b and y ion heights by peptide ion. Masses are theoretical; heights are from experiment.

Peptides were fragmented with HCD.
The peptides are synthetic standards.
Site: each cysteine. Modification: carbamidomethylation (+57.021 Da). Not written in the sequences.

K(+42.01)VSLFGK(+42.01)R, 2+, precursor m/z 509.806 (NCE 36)
175.119 0.09 y1
270.181 0.12 b2
357.213 0.09 b3
402.246 0.11 y3
549.314 0.20 y4
662.398 0.11 y5
749.430 1.00 y6
848.499 0.14 y7

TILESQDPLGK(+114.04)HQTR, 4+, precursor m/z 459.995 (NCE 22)
215.139 0.56 b2
328.223 0.06 b3
350.865 0.36 y8^3
392.215 0.02 y5^2
404.225 0.02 y3
420.725 0.14 y6^2
457.266 0.07 b4
460.904 0.16 y11^3
477.267 0.07 y7^2
503.918 0.04 y12^3
525.794 0.90 y8^2
541.284 0.04 y4
541.613 0.89 y13^3
544.298 0.04 b5
583.307 0.32 y9^2
647.337 0.09 y10^2
672.356 0.03 b6
690.853 1.00 y11^2
755.374 0.24 y12^2
787.383 0.04 b7
840.443 0.06 y6

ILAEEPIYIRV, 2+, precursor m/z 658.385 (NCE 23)
227.175 0.61 b2
274.187 0.10 y2
298.213 0.19 b3
380.739 0.06 y6^2
387.271 0.05 y3
427.255 0.16 b4
445.261 0.03 y7^2
509.782 0.02 y8^2
545.301 0.09 y9^2
550.335 0.10 y4
556.298 0.28 b5
599.845 0.04 b10^2
601.843 0.11 y10^2
653.350 0.02 b6
663.419 0.03 y5
760.472 1.00 y6
766.435 0.03 b7
889.514 0.31 y7
929.498 0.03 b8
1018.557 0.27 y8
1042.582 0.03 b9
1089.594 0.89 y9
1202.678 0.07 y10

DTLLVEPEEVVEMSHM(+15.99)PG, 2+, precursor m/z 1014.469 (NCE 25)
173.092 0.09 y2
217.082 0.04 b2
320.127 0.03 y3
330.166 0.57 b3
443.250 1.00 b4
457.186 0.04 y4
542.318 0.69 b5
544.218 0.08 y5
671.361 0.49 b6
675.259 0.10 y6
679.292 0.21 y12^2
743.813 0.09 y13^2
793.347 0.04 y14^2
804.302 0.16 y7
849.889 0.10 y15^2
897.456 0.02 b8
903.370 0.15 y8
906.431 0.06 y16^2
1002.438 0.07 y9
1026.499 0.04 b9
1125.567 0.05 b10
1131.481 0.04 y10
1224.636 0.03 b11
1260.524 0.03 y11
1357.576 0.82 y12
1486.619 0.25 y13
1585.687 0.05 y14

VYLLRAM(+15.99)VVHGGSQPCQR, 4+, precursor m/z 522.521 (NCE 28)
263.139 0.11 b2
280.634 0.08 y4^2
303.178 0.02 y2
463.208 0.03 y3
513.730 0.06 y9^2
533.593 0.02 y14^3
560.261 0.19 y4
571.287 0.14 y15^3
608.982 1.00 y16^3
663.337 0.54 y17^3
700.379 0.02 b13^2
764.409 0.04 b14^2
832.373 0.02 y7
889.394 0.06 y8
962.549 0.01 b8
1026.453 0.02 y9

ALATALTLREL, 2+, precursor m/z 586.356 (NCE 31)
132.102 0.03 y1
185.128 1.00 b2
256.166 0.35 b3
357.213 0.20 b4
372.734 0.02 y6^2
417.246 0.19 y3
428.250 0.14 b5
458.777 0.02 y8^2
530.330 0.25 y4
541.334 0.03 b6
631.377 0.81 y5
642.382 0.02 b7
744.461 0.80 y6
815.499 0.60 y7
911.567 0.05 b9
916.546 0.58 y8
987.583 0.67 y9
1040.610 0.02 b10

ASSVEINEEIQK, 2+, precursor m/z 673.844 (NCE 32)
147.113 0.16 y1
159.076 0.17 b2
246.108 0.15 b3
275.171 0.29 y2
345.177 0.08 b4
380.695 0.01 y6^2
388.255 0.27 y3
437.237 0.02 y7^2
474.219 0.11 b5
517.298 0.24 y4
551.293 0.03 y9^2
646.341 0.19 y5
760.384 0.79 y6
830.389 0.01 b8
873.468 0.74 y7
1002.510 1.00 y8
1101.579 0.17 y9
1188.611 0.13 y10
1275.643 0.01 y11

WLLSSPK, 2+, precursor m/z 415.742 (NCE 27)
147.113 0.03 y1
244.166 0.30 y2
300.171 0.17 b2
331.198 0.11 y3
418.230 0.22 y4
531.314 1.00 y5
644.398 0.67 y6

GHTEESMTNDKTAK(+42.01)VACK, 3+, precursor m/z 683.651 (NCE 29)
147.113 0.13 y1
195.088 0.95 b2
296.135 0.19 b3
307.143 0.31 y2
378.181 0.25 y3
425.178 0.04 b4
474.271 0.15 y8^2
477.249 0.18 y4
531.784 0.04 y9^2
554.221 0.05 b5
588.806 0.04 y10^2
639.330 0.06 y11^2
641.253 0.03 b6
647.354 0.06 y5
718.392 0.24 y6
748.366 0.22 y13^2
772.293 0.04 b7
786.852 0.06 b14^2
812.887 0.17 y14^2
819.439 0.41 y7
836.386 0.04 b15^2
877.408 0.48 y15^2
927.932 1.00 y16^2
947.534 0.05 y8
1062.561 0.04 y9
1102.411 0.06 b10
1176.604 0.05 y10

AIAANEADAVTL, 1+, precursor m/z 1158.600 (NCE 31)
185.128 0.37 b2
233.150 0.08 y2
256.166 0.86 b3
327.203 0.45 b4
441.246 0.26 b5
570.288 1.00 b6
641.325 0.31 b7
756.352 0.99 b8
827.389 0.70 b9
926.458 0.16 b10